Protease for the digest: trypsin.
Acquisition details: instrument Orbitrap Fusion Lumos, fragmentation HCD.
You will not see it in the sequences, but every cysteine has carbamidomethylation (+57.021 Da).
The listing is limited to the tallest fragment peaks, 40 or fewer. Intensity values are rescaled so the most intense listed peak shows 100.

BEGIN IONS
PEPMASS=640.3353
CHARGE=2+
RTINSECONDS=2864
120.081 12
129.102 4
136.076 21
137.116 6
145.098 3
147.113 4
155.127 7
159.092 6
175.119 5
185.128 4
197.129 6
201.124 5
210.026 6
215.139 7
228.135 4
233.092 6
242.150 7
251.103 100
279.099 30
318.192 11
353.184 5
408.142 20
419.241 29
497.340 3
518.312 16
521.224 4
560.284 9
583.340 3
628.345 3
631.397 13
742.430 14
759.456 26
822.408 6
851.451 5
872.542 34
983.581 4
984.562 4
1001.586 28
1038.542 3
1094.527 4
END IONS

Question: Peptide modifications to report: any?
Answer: Yes. On the peptide: a heavy SILAC label on K10.

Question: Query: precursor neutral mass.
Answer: From (m/z − 1.00728) × 2 we get 1278.656 Da.

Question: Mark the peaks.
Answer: [(155.127, "y1"), (318.192, "y2"), (419.241, "y3"), (518.312, "y4"), (631.397, "y5"), (759.456, "y6"), (872.542, "y7"), (1001.586, "y8"), (279.099, "b2"), (408.142, "b3"), (521.224, "b4"), (137.116, "y1-H2O"), (742.430, "y6-NH3"), (983.581, "y8-H2O"), (984.562, "y8-NH3"), (251.103, "a2"), (201.124, "int. VT"), (242.150, "int. LQ"), (136.076, "imm Y")]

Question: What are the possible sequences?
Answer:
* DYELQLVTYK[+8.0142] [99%]

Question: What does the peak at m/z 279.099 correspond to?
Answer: The ion b2 gives the peak at m/z 279.099; it corresponds to the first 2 residues (DY), charge 1+.